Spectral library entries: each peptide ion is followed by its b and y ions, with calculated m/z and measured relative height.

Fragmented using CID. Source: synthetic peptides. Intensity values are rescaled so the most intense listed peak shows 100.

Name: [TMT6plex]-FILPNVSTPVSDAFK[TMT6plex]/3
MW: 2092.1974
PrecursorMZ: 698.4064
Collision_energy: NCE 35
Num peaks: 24
297.694 1 y3(2+)
376.276 87 y1
377.239 17 b1
398.724 1 y5(2+)
490.323 13 b2
496.784 100 y7(2+)
523.344 88 y2
547.308 17 y8(2+)
590.824 15 y9(2+)
594.381 20 y3
603.407 35 b3
640.358 17 y10(2+)
709.408 17 y4
745.906 4 y12(2+)
796.440 25 y5
802.448 21 y13(2+)
814.502 11 b5
895.509 3 y6
913.571 23 b6
992.561 59 y7
1000.603 7 b7
1093.609 3 y8
1101.651 58 b8
1180.641 3 y9

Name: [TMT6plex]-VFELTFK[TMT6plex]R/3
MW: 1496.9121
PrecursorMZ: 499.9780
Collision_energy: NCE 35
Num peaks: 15
175.119 9 y1
266.692 1 y2(2+)
329.239 10 b1
340.226 4 y3(2+)
390.750 3 y4(2+)
447.292 100 y5(2+)
476.307 10 b2
511.813 2 y6(2+)
585.348 28 y7(2+)
605.350 67 b3
662.407 63 b7(2+)
718.434 13 b4
780.493 2 y4
819.481 5 b5
1169.688 2 y7

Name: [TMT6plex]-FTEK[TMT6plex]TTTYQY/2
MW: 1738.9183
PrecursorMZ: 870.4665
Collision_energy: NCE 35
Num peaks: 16
377.239 3 b1
478.286 2 b2
533.321 4 b5(2+)
583.845 8 b6(2+)
607.329 6 b3
634.369 19 b7(2+)
715.900 33 b8(2+)
779.930 100 b9(2+)
964.587 3 b4
1065.635 3 b5
1133.604 7 y7
1166.682 3 b6
1262.647 3 y8
1267.730 4 b7
1363.694 5 y9
1430.793 3 b8

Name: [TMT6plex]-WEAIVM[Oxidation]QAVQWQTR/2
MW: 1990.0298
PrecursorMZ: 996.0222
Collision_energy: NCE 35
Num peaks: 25
404.225 10 y3
416.250 22 b1
545.292 67 b2
590.305 33 y4
616.329 66 b3
688.361 1 y11(2+)
718.363 42 y5
729.413 100 b4
817.432 33 y6
828.482 94 b5
888.469 32 y7
975.517 15 b6
1016.527 32 y8
1103.576 12 b7
1163.563 29 y9
1174.613 20 b8
1262.631 35 y10
1273.681 28 b9
1375.715 15 y11
1401.740 17 b10
1446.752 25 y12
1575.795 16 y13
1587.819 6 b11
1715.878 4 b12
1816.925 3 b13

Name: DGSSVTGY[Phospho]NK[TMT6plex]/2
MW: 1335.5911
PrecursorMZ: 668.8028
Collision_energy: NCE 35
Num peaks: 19
260.088 2 b3
347.120 2 b4
376.276 13 y1
446.188 21 b5
490.319 22 y2
495.747 14 y6(2+)
539.263 14 y7(2+)
547.236 14 b6
582.779 7 y8(2+)
604.257 2 b7
611.289 9 y9(2+)
733.348 14 y3
790.370 57 y4
847.287 8 b8
891.417 100 y5
961.330 4 b9
990.486 4 y6
1077.518 1 y7
1164.550 3 y8

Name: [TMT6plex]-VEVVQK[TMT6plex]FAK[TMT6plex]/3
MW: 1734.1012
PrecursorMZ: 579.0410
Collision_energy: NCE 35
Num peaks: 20
329.239 16 b1
376.276 22 y1
447.313 23 y2
458.281 35 b2
476.323 19 y4(2+)
540.352 29 y5(2+)
557.350 29 b3
571.371 19 b6(2+)
589.887 32 y6(2+)
594.381 30 y3
639.421 60 y7(2+)
644.905 20 b7(2+)
656.418 19 b4
680.424 25 b8(2+)
703.942 100 y8(2+)
784.477 10 b5
951.639 4 y4
1079.698 3 y5
1141.734 1 b6
1178.766 2 y6

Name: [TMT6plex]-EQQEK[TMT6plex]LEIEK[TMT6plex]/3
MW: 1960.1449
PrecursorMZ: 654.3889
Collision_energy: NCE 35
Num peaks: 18
359.213 20 b1
376.276 35 y1
487.271 10 b2
505.318 25 y2
551.319 30 b5(2+)
607.861 45 b6(2+)
609.397 35 y6(2+)
615.330 10 b3
618.402 45 y3
672.382 100 b7(2+)
673.918 20 y7(2+)
728.924 45 b8(2+)
737.948 10 y8(2+)
744.373 25 b4
747.445 25 y4
793.445 70 b9(2+)
801.977 45 y9(2+)
860.529 20 y5

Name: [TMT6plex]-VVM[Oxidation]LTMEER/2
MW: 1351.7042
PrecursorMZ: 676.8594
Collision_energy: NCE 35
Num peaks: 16
304.162 100 y2
329.239 38 b1
428.307 24 b2
433.204 3 y3
512.744 2 y8(2+)
564.245 6 y4
575.342 11 b3
665.292 8 y5
688.427 8 b4
778.376 10 y6
789.474 15 b5
920.515 13 b6
925.412 11 y7
1024.480 25 y8
1049.557 76 b7
1178.600 25 b8

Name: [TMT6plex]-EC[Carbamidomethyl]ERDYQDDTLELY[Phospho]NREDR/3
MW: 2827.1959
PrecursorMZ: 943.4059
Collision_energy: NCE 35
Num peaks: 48
290.146 4 y2
359.213 6 b1
402.697 1 b4(2+)
419.188 1 y3
460.211 14 b5(2+)
519.243 2 b2
523.227 3 y7(2+)
541.742 3 b6(2+)
575.290 1 y4
587.748 3 y8(2+)
605.772 6 b7(2+)
644.290 3 y9(2+)
648.286 8 b3
663.285 94 b8(2+)
689.333 7 y5
694.814 12 y10(2+)
720.799 100 b9(2+)
752.327 16 y11(2+)
771.322 9 b10(2+)
804.387 9 b4
809.841 7 y12(2+)
827.864 11 b11(2+)
892.386 22 b12(2+)
919.414 32 b5
932.362 9 y6
948.928 2 b13(2+)
955.402 11 y14(2+)
1012.915 5 y15(2+)
1045.446 11 y7
1070.443 3 b14(2+)
1082.477 3 b6
1090.966 3 y16(2+)
1127.464 3 b15(2+)
1155.487 2 y17(2+)
1174.489 4 y8
1205.515 3 b16(2+)
1210.536 3 b7
1235.502 4 y18(2+)
1270.036 18 b17(2+)
1287.573 36 y9
1325.563 15 b8
1327.549 54 b18(2+)
1388.621 20 y10
1440.590 9 b9
1503.648 12 y11
1541.638 1 b10
1654.722 1 b11
1909.796 1 y14

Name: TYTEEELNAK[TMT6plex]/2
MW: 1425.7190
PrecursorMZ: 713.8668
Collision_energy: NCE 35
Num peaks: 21
265.118 4 b2
366.166 5 b3
376.276 100 y1
402.245 2 y5(2+)
447.313 56 y2
466.766 2 y6(2+)
495.209 7 b4
531.287 3 y7(2+)
561.356 83 y3
581.811 23 y8(2+)
624.251 13 b5
663.343 4 y9(2+)
674.440 64 y4
753.294 18 b6
803.482 29 y5
866.378 30 b7
932.525 21 y6
980.421 21 b8
1051.458 54 b9
1061.568 11 y7
1162.615 10 y8

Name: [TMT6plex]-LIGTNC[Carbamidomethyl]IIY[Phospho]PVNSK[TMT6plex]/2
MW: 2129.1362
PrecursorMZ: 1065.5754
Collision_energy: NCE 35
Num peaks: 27
343.254 3 b1
376.276 8 y1
456.338 8 b2
463.308 6 y2
513.360 2 b3
577.351 7 y3
614.407 3 b4
676.419 1 y4
728.450 5 b5
773.472 33 y5
837.910 2 y12(2+)
888.481 8 b6
894.452 2 y13(2+)
1001.565 17 b7
1016.502 100 y6
1114.649 14 b8
1129.586 9 y7
1242.670 5 y8
1357.679 13 b9
1402.700 2 y9
1516.743 2 y10
1553.800 3 b11
1617.791 2 y11
1667.843 2 b12
1674.812 4 y12
1754.875 1 b13
1787.896 2 y13

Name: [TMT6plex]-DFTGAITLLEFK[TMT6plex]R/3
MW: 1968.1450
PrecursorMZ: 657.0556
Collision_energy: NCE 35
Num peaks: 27
266.692 3 y2(2+)
340.226 39 y3(2+)
345.197 29 b1
404.748 6 y4(2+)
461.290 10 y5(2+)
492.266 13 b2
517.832 13 y6(2+)
532.377 6 y2
568.355 13 y7(2+)
593.313 16 b3
624.898 26 y8(2+)
650.335 19 b4
679.445 16 y3
688.927 29 y10(2+)
721.372 58 b5
739.451 29 y11(2+)
808.488 26 y4
812.985 65 y12(2+)
834.456 29 b6
898.024 100 b12(2+)
921.572 26 y5
935.504 26 b7
1034.656 6 y6
1048.588 13 b8
1135.704 13 y7
1161.672 6 b9
1290.714 10 b10